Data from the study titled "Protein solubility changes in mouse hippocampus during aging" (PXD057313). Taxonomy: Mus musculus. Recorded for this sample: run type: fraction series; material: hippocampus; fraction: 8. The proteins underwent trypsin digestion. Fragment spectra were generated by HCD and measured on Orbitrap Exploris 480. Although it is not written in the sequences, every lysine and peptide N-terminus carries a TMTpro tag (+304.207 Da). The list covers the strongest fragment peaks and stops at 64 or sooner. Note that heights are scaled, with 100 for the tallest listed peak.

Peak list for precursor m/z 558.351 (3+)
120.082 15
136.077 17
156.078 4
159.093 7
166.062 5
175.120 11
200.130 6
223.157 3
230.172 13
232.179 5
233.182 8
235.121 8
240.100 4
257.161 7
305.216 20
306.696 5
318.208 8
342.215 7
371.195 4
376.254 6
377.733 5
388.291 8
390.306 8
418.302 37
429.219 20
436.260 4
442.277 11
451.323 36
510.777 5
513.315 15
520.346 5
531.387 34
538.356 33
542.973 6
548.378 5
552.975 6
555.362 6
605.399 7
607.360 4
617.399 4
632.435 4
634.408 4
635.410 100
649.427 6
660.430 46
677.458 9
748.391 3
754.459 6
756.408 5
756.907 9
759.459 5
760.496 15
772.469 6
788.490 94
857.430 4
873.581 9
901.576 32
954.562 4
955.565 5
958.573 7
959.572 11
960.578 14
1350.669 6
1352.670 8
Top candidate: LIEQIHPSK
Match confidence: 99%
Next best: none close
Mods: only the fixed ones; Chemical formula: C64[13C]14H131N15[15N]4O20; Calculated mass: 1672.0169 Da; Bonds covered: 8 of 8; Protein: Serine/threonine-protein phosphatase 6 regulatory subunit 1 (Ppp6r1, Q7TSI3); Organism: Mus musculus; Observed mass: 1672.031 Da
Assigned peaks: 451.323 [y1 +K] | 538.356 [y2 +S] | 635.410 [y3 +P] | 318.208 [y3(2+)] | 772.469 [y4 +H] | 418.302 [b1 +L] | 531.387 [b2 +I] | 660.430 [b3 +E] | 788.490 [b4 +Q] | 901.576 [b5 +I] | 520.346 [y2-H2O] | 617.399 [y3-H2O] | 754.459 [y4-H2O] | 377.733 [y4-H2O(2+)] | 390.306 [a1] | 632.435 [a3] | 760.496 [a4] | 873.581 [a5] | 235.121 [int HP] | 371.195 [int IEQ] | 305.216 [cleaved tag]